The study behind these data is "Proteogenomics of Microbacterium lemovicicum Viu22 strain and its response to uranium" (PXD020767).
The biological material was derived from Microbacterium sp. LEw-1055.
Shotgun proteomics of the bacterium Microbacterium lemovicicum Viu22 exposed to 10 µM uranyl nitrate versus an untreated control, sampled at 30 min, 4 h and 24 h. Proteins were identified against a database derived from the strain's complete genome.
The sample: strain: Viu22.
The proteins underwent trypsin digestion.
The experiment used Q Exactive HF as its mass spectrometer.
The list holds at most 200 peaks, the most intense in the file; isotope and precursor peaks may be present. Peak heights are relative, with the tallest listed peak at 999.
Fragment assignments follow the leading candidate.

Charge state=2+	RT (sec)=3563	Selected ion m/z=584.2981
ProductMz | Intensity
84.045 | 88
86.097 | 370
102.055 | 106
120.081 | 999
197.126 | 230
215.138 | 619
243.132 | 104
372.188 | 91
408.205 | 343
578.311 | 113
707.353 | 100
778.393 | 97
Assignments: 408.205 (y4) | 578.311 (y6 +GI) | 707.353 (y7 +E) | 778.393 (y8 +A) | 243.132 (b2 +EL) | 372.188 (b3-H2O) | 102.055 (a1) | 215.138 (a2) | 84.045 (immonium E-H2O) | 86.097 (immonium L/I) | 120.081 (immonium F)
Peptide: ELFAEGISSSK
Probability: 99%
Chemical formula: C51H82N12O19
Calculated mass: 1166.5819 Da
Share of listed intensity explained: 93%
Backbone bonds with an ion: 5 of 10
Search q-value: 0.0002